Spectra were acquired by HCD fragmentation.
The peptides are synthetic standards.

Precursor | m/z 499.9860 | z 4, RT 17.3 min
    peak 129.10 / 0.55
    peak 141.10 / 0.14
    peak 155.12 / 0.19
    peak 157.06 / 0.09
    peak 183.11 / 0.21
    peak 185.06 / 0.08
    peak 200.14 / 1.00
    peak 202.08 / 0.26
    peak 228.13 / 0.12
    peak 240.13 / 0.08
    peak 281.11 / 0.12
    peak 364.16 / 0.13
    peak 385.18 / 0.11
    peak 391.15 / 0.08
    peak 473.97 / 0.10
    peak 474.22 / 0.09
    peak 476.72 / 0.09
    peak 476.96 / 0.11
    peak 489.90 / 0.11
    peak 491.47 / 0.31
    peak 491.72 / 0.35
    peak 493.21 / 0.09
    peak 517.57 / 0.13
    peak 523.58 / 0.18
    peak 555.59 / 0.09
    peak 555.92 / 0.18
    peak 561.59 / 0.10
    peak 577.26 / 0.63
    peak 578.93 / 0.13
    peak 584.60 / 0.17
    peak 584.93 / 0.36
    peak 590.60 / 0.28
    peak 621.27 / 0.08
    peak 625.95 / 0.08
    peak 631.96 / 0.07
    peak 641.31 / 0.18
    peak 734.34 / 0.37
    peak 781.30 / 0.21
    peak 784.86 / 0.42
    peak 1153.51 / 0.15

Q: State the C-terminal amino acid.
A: K, lysine.

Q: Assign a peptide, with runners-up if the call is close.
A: NISNTGEKPFKC(+57.02)QEC(+57.02)GK
Confidence in the match: high

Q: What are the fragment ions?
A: 129.10 is y1-H2O, 200.14 is a2, 202.08 is int SN, 228.13 is b2, 364.16 is y3, 385.18 is y9+++, 391.15 is y6++, 489.90 is y12+++, 493.21 is y4, 523.58 is y13+++, 561.59 is y14+++, 577.26 is y9++, 590.60 is y15+++, 621.27 is y5, 641.31 is y10++, 734.34 is y12++, 781.30 is y6, 784.86 is y13++, 1153.51 is y9